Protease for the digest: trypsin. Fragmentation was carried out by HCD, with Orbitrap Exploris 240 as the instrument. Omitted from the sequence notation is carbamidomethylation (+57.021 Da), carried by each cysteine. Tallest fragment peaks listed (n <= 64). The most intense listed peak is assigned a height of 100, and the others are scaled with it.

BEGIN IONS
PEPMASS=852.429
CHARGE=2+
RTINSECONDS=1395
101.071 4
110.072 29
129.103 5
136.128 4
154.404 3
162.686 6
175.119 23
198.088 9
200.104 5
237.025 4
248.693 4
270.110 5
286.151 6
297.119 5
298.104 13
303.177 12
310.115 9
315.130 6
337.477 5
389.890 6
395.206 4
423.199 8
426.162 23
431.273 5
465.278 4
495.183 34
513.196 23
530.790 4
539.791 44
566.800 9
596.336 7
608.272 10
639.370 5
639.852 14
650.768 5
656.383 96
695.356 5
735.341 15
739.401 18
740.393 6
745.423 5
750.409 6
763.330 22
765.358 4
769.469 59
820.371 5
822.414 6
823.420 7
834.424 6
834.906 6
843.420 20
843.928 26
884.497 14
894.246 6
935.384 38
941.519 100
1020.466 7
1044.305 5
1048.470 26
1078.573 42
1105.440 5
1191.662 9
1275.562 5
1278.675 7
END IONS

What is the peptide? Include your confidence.
- (pyro)-QDAQSLHGDIPQKQR - confident

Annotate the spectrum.
ion	m/z
y1	175.119
y2	303.177
y3	431.273
y5	656.383
y6	769.469
y7	884.497
y8	941.519
y9	1078.573
y9++	539.791
y10	1191.662
y10++	596.336
y11++	639.852
y13++	739.401
b3	298.104
b4	426.162
b5	513.196
b7	763.330
b9	935.384
b10	1048.470
y2-NH3	286.151
y9-H2O++	530.790
b5-H2O	495.183
b6-H2O	608.272
a3	270.110
a7	735.341
p-H2O++	843.420
internal-AQ	200.104
internal-HGD	310.115
internal-DAQ	315.130
internal-SLHG	395.206
internal-LHGD	423.199
Imm-Q	101.071
Imm-H	110.072
p-H2O++ isotope	843.928

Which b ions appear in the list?
b3, b4, b5, b7, b9 and b10.

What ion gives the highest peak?
That's y8 at m/z 941.519, in other words the last 8 residues (GDIPQKQR), charge 1+.